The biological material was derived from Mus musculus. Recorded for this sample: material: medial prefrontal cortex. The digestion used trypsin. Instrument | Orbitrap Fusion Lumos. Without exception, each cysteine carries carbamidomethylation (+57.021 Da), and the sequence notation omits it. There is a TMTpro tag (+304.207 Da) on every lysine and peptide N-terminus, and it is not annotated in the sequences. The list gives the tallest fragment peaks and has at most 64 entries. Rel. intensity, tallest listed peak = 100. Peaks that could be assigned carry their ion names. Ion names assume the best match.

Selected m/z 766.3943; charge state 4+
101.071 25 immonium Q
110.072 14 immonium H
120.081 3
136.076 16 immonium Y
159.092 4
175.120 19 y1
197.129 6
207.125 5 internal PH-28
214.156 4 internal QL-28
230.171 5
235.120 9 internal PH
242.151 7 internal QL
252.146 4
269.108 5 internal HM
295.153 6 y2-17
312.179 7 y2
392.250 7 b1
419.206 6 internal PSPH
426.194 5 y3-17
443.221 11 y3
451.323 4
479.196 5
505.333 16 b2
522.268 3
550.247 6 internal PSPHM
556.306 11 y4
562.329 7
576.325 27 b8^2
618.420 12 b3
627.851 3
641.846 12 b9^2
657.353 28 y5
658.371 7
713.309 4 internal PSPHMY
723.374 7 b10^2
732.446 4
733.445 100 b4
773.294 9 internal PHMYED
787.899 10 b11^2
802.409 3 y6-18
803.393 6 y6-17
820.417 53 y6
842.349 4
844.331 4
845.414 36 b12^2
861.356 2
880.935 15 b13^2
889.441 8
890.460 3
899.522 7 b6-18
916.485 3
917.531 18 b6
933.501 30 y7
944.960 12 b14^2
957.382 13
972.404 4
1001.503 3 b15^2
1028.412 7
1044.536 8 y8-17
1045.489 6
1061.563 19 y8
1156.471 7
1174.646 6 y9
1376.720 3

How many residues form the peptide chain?
23 residues long.

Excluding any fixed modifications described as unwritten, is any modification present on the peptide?
Modifications to report: none.

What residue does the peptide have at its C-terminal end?
It is arginine (R).

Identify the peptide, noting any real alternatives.
SLLDPSPHMYEDAQLQIYTLMHR [0.99]

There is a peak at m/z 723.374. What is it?
m/z 723.374 is due to b10^2, that is, the first 10 residues (SLLDPSPHMY), charge 2+.

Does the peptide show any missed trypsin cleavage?
There are none.

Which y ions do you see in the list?
y1, y2, y3, y4, y5, y6, y7, y8 and y9.

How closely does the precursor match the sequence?
By calculation the m/z is 766.3904, which means an error of +5.1 ppm.